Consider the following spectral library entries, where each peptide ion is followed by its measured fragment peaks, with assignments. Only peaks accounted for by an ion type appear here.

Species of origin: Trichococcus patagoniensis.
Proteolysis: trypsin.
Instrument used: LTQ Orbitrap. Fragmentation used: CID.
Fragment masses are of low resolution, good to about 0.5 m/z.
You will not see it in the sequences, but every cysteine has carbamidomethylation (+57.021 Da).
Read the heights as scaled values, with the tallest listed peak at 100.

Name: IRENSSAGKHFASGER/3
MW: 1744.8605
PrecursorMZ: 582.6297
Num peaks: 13
402.27 100 y7++
519.22 55 y5
541.17 51 b10++
573.95 70 y11++
576.91 19 prec-H2O+++
614.53 44 b11++
650.09 18 b12++
666.45 97 y6
667.32 35 y6 isotope
739.08 19 y14++
786.26 17 b15++ or y7-NH3
803.44 31 y7
943.35 37 b9
Confidence: very high, 99%

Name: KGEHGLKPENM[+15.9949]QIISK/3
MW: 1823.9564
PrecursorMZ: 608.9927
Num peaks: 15
234.08 7 y2
452.19 14 b4
531.26 20 b14+++
538.48 30 y9++
566.53 46 y15+++
622.14 11 b6
683.43 6 b12++
687.39 16 y12++
739.97 48 b13++
750.39 31 b7
755.81 29 y13++
796.49 62 b14++
839.89 25 b15++ or y15-H2O++
849.06 100 y15++
1075.34 23 y9
Confidence: very high, 99%

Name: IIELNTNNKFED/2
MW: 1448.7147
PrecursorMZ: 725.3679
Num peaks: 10
537.94 6 y4
612.18 5 y10++
658.69 100 b11++
716.15 64 prec-H2O++
766.32 6 y6
981.32 12 y8
1040.20 18 b9
1187.46 39 b10
1223.20 30 y10
1224.15 5 y10 isotope
Confidence: very high, 99%